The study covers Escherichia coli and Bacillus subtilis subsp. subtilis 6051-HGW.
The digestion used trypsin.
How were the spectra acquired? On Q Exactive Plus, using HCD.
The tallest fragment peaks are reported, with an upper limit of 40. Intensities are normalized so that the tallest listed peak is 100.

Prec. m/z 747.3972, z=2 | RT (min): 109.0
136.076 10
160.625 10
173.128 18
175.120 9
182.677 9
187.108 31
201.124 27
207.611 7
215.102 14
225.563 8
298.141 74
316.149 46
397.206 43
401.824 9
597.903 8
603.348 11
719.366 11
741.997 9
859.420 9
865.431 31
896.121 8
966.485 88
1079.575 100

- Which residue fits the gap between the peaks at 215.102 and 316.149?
  The step is 101.047; threonine (T) has residue mass 101.048 and matches it.

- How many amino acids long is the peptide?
  A total of 13 residues.

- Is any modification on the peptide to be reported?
  No.

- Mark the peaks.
  - 175.120: y1 +R
- 603.348: y5
- 865.431: y7 +FD
- 966.485: y8 +T
- 1079.575: y9 +L
- 215.102: b2 +DV
- 316.149: b3 +T
- 298.141: b3-18
- 397.206: b4-18
- 187.108: a2
- 173.128: int VT-28
- 201.124: int VT

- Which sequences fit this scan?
  DVTVLTFDELVSR
Chance of being right: 0.99

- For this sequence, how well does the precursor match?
  Compared with the calculated m/z (747.3959), the error amounts to +1.7 ppm.